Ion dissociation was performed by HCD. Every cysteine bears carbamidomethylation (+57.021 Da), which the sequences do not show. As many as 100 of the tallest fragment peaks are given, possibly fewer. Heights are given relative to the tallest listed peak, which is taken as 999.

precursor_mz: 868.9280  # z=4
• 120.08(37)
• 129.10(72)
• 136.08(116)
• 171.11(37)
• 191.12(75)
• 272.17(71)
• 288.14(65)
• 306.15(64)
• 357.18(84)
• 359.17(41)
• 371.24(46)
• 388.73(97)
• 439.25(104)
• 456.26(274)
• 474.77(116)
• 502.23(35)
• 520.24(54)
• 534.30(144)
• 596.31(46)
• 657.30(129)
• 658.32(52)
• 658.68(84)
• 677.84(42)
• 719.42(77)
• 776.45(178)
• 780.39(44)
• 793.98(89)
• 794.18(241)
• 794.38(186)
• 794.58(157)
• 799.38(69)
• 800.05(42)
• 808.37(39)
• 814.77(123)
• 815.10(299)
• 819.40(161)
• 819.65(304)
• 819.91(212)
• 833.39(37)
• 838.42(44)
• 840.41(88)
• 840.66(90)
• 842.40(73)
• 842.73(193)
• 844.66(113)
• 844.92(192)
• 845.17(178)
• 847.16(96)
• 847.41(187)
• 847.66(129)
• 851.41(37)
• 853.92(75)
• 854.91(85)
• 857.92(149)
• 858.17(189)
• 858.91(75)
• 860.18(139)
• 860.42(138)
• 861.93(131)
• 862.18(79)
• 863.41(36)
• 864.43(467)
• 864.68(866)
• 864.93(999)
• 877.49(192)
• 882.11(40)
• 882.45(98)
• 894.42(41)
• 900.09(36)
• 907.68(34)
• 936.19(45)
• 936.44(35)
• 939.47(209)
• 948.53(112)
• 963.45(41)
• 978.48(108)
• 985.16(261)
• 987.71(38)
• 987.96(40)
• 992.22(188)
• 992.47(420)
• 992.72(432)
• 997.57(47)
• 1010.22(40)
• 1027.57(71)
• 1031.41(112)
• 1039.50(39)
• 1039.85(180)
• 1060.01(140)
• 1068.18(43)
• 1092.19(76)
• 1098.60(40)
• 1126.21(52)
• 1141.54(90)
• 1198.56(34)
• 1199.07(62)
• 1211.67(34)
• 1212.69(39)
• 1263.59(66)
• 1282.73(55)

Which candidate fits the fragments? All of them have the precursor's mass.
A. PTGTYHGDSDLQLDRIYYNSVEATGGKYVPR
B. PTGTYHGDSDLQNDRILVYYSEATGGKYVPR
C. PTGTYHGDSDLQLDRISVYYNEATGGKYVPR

PTGTYHGDSDLQLDRISVYYNEATGGKYVPR, candidate C. b and y ions matched: 23 for A, 23 for B and 28 for C.

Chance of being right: 0.99
Peak labels:
| m/z | ion |
|---|---|
| 136.08 | imm. Y |
| 171.11 | a2 |
| 272.17 | y2 |
| 357.18 | b4 |
| 371.24 | y3 |
| 388.73 | y7^2 |
| 439.25 | y8^2 |
| 474.77 | y9^2 |
| 502.23 | b5-18 |
| 520.24 | b5 |
| 534.30 | y4 |
| 596.31 | y11^2 |
| 657.30 | b6 |
| 677.84 | y12^2 |
| 719.42 | y6 |
| 776.45 | y7 |
| 799.38 | b21^3 |
| 814.77 | y21^3 |
| 815.10 | y21^3 13C |
| 819.40 | y29^4 |
| 819.65 | y29^4 13C |
| 819.91 | y29^4 13C2 |
| 842.40 | b22^3 |
| 842.73 | b22^3 13C |
| 844.66 | y30^4 |
| 844.92 | y30^4 13C |
| 845.17 | y30^4 13C2 |
| 864.43 | parent-18^4 |
| 864.68 | parent-17^4 |
| 864.93 | parent-17^4 13C |
| 877.49 | y8 |
| 882.11 | y23^3 |
| 882.45 | y23^3 13C |
| 939.47 | y25^3 |
| 948.53 | y9 |
| 978.48 | b18^2 |
| 985.16 | y26^3 |
| 1031.41 | b10 |
| 1039.50 | y27^3 |
| 1060.01 | b19^2 |
| 1092.19 | y29^3 |
| 1141.54 | b20^2 |
| 1198.56 | b21^2 |